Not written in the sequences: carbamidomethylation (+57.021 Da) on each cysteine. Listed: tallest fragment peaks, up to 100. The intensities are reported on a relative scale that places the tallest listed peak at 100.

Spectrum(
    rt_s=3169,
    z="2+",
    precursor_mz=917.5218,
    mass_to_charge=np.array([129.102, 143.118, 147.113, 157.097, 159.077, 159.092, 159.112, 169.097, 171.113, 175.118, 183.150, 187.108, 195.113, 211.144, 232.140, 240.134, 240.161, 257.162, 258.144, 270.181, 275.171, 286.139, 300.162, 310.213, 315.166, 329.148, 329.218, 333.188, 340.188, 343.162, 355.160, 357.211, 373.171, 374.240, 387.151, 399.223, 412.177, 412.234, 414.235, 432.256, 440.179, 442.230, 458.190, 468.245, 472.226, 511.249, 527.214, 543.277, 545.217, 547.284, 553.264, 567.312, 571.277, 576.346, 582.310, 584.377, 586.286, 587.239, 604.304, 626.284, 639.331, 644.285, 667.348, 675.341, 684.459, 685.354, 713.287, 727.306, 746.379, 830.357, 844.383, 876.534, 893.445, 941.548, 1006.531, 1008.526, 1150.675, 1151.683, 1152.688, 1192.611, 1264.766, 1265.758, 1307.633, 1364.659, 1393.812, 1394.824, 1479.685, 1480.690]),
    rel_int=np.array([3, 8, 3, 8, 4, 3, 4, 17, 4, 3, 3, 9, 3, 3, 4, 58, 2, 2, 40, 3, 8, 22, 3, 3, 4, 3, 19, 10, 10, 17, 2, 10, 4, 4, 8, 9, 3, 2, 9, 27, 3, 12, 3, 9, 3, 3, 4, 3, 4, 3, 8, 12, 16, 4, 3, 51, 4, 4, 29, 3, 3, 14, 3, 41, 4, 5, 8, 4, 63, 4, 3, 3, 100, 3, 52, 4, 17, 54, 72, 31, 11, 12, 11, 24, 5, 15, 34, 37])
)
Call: GDLGVELPLEQVPLVQK
Probability correct: 99%
Could also be: none
Modifications: none; Calculated monoisotopic mass: 1833.0248 Da; Precursor error: +2.3 ppm; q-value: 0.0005; From protein: Pyruvate kinase (RAM_12555, A0A9R0NUS5); Organism: Amycolatopsis mediterranei; Residues whose order the peaks leave open: G1-L3, P8-V12, P13-L14
Interpreted peaks: 129.102 = y1-H2O, 147.113 = y1, 257.162 = y2-H2O, 258.144 = a3, 275.171 = y2, 286.139 = b3, 315.166 = a4, 343.162 = b4, 357.211 = y3-NH3, 374.240 = y3, 414.235 = a5, 442.230 = b5, 543.277 = a6, 553.264 = b6-H2O, 571.277 = b6, 584.377 = y5, 1150.675 = y10

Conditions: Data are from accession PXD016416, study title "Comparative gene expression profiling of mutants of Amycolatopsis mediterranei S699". This sample is of Amycolatopsis mediterranei S699 origin. The sample: material: cells. The digesting enzyme was trypsin. Data were collected on Q Exactive.